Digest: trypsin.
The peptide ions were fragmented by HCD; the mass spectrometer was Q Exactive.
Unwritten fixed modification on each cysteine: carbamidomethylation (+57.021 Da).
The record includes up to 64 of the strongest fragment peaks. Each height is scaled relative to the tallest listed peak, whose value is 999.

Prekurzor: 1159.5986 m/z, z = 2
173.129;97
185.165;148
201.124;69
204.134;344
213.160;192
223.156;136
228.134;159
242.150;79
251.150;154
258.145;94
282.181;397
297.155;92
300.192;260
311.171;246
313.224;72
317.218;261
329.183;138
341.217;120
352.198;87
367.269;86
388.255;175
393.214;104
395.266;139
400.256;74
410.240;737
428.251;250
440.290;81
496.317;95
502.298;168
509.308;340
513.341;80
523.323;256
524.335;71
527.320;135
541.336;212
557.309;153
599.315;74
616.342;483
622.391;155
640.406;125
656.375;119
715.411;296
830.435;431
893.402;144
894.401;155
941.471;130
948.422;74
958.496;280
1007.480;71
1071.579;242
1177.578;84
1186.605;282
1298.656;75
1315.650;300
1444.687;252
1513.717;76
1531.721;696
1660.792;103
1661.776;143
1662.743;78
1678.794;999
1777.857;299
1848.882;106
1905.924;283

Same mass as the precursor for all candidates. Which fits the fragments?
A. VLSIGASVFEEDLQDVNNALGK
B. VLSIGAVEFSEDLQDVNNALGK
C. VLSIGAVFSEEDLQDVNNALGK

VLSIGAVFSEEDLQDVNNALGK, option C. Matched ions (b and y): 18 for A, 19 for B and 21 for C.

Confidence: confident
What each peak is: 173.129 (int LS-CO) | 185.165 (a(2)) | 201.124 (int LS) | 204.134 (y(2)) | 213.160 (b(2)) | 228.134 (int GAV) | 242.150 (int LQ) | 258.145 (int SIG) | 282.181 (b(3)-H2O) | 300.192 (b(3)) | 317.218 (y(3)) | 329.183 (int SIGA) | 341.217 (int IGAV) | 388.255 (y(4)) | 395.266 (b(4)-H2O) | 502.298 (y(5)) | 513.341 (a(6)) | 523.323 (b(6)-H2O) | 541.336 (b(6)) | 599.315 (y(6)-NH3) | 616.342 (y(6)) | 622.391 (b(7)-H2O) | 640.406 (b(7)) | 715.411 (y(7)) | 830.435 (y(8)) | 941.471 (y(9)-NH3) | 958.496 (y(9)) | 1071.579 (y(10)) | 1186.605 (y(11)) | 1315.650 (y(12)) | 1444.687 (y(13)) | 1513.717 (y(14)-H2O) | 1531.721 (y(14)) | 1660.792 (y(15)-H2O) | 1661.776 (y(15)-NH3) | 1678.794 (y(15)) | 1777.857 (y(16)) | 1848.882 (y(17)) | 1905.924 (y(18))